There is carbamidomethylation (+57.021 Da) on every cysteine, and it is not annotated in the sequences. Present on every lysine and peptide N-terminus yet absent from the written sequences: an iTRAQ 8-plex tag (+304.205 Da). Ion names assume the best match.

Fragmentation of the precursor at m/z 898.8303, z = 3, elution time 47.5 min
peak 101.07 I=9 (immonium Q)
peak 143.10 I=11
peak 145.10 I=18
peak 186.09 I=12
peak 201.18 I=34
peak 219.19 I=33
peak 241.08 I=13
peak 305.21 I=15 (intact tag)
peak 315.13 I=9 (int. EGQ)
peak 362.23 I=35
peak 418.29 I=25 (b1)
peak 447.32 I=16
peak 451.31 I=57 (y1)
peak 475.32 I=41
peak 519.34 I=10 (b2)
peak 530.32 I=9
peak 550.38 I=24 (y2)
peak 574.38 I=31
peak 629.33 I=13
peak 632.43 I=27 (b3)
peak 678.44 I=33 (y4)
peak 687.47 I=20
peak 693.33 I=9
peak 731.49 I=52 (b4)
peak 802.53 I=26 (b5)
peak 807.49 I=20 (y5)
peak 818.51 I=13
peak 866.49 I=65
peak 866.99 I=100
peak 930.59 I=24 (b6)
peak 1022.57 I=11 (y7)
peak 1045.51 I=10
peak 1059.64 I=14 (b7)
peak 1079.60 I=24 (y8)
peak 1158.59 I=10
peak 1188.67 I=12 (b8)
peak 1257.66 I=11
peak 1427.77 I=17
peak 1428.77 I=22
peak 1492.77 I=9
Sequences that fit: {"LTLVAQEEEGQLGSQEGAVK": 0.99}
Monoisotopic mass: 2693.4697 Da
Bonds covered: 14 of 19
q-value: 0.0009
Observed mass: 2693.469 Da
Residues whose order the peaks leave open: E9-L12, S14-Q15, G17-A18
Likely interfering peptide: GIVIMIGDNTVM[+15.9949]GR, 2+, precursor 898.49. Ions: 475.32 b2, 574.38 b3, 687.47 b4, 693.33 y6, 818.51 b5

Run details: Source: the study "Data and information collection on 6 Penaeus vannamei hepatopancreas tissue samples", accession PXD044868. Organism(s): Penaeus vannamei. Recorded for this sample: material: hepatopancreas; treatment: white spot syndrome virus infection; time: 12 h post infection. Proteins were digested with trypsin. Mass spectrometer used: Q Exactive HF.